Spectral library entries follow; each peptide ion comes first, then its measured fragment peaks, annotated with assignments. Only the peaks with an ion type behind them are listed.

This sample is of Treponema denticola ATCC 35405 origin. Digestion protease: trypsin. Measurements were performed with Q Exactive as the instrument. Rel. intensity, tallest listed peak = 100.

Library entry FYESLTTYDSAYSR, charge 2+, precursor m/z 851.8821
120.081	69	F immonium
136.076	92	Y immonium
158.092	3	y1-NH3
173.129	4	internal-SL-CO
175.119	16	y1
185.092	3	internal-TT-H2O
199.071	7	internal-ES-H2O
201.123	5	internal-SL
203.103	2	internal-TT
215.139	3	internal-LT
217.082	5	internal-ES
237.124	2	internal-TY-CO
245.125	6	y2-NH3
262.150	6	y2
265.118	8	internal-TY
283.144	100	a2
293.113	15	internal-YE
302.172	2	internal-SLT
311.139	37	b2
362.134	13	internal-YES-H2O
380.145	9	internal-YES
408.187	6	y3-NH3
412.185	2	a3
425.214	6	y3
437.165	2	internal-YDSA
440.181	8	b3
496.250	7	y4
509.200	6	b4-H2O
527.213	4	b4
565.276	3	y5-H2O
583.284	63	y5
681.284	2	y6-NH3
698.310	18	y6
861.373	21	y7
944.408	2	y8-H2O
962.421	29	y8
1045.456	3	y9-H2O
1063.468	54	y9
1176.551	13	y10
1245.567	4	y11-H2O
1263.587	26	y11
1374.621	6	y12-H2O
1392.628	18	y12
Conf.: 99%

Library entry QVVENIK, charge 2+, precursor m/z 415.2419
129.102	100	y1-H2O
130.086	41	y1-NH3
147.113	61	y1
171.149	5	internal-VV-CO
199.144	2	internal-VV
200.139	58	a2
201.123	15	internal-VE-CO
210.124	40	b2-H2O
211.107	9	b2-NH3
226.082	13	internal-EN-H2O
228.134	10	b2
229.118	28	internal-VE
242.186	2	y2-H2O
244.093	36	internal-EN
260.197	28	y2
301.679	3	y5^2+
309.192	20	b3-H2O
343.161	46	internal-VEN
357.176	5	internal-ENI
357.214	11	y3-NH3
374.240	29	y3
406.237	12	parent-H2O^2+
428.251	10	a4
438.235	26	b4-H2O
456.246	7	b4
485.272	27	y4-H2O
503.283	47	y4
552.278	48	b5-H2O
602.351	44	y5
665.361	2	b6-H2O
Conf.: 99%

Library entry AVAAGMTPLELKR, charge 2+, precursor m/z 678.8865
143.082	10	internal-AA
143.118	92	a2
171.113	100	b2
175.119	44	y1
183.149	5	internal-PL-CO
189.069	6	internal-GM
200.103	18	internal-AAG
211.143	6	internal-PL
233.095	5	internal-MT
242.150	65	b3
260.107	5	internal-AGM
290.116	8	internal-GMT
299.172	5	internal-VAAG
303.213	6	y2
313.186	5	b4
340.187	11	internal-PLE
378.242	13	y6^2+
399.272	5	y3-NH3
416.298	16	y3
428.765	6	y7^2+
453.270	6	internal-PLEL
545.341	9	y4
658.424	7	y5
738.451	8	y6-NH3
755.477	99	y6
856.524	39	y7
987.565	19	y8
1027.568	7	y9-NH3
1044.586	74	y9
1115.624	41	y10
1186.659	42	y11
Conf.: 99%

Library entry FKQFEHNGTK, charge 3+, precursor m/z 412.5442
120.081	90	F immonium
129.102	100	y1-H2O
130.087	14	y1-NH3
147.113	10	y1
230.149	1	y2-H2O
248.162	2	y2
249.098	3	internal-EH-H2O
252.109	6	internal-HN
267.108	3	internal-EH
276.172	1	b2
278.646	2	y5^2+
305.182	5	y3
334.160	1	y6-H2O^2+
381.152	1	internal-EHN
401.213	1	y4-H2O
402.201	3	y4-NH3
404.231	1	b3
419.225	9	y4
471.726	5	y8-H2O^2+
472.221	4	y8-NH3^2+
556.284	8	y5
667.318	1	y6-H2O
668.297	1	y6-NH3
685.324	4	y6
832.396	5	y7
943.432	1	y8-NH3
Conf.: 99%

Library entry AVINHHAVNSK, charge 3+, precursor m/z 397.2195
129.102	100	y1-H2O
130.086	19	y1-NH3
143.118	79	a2
147.113	17	y1
153.102	3	b2-H2O
171.113	19	b2
209.103	11	internal-HA
216.134	8	y2-H2O
234.145	18	y2
252.109	14	internal-NH
275.125	7	internal-HH
308.171	5	internal-HAV
328.182	5	y6^2+
331.162	6	y3-NH3
348.187	13	y3
365.193	9	internal-INH
389.169	2	internal-NHH
422.216	6	internal-HAVN
445.224	6	y8-NH3^2+
447.256	10	y4
453.731	8	y8^2+
460.207	5	internal-NHHA
502.255	3	internal-INHH
510.272	5	y9^2+
518.293	17	y5
637.340	2	y6-H2O
655.351	21	y6
672.361	3	b6
792.415	4	y7
Conf.: 99%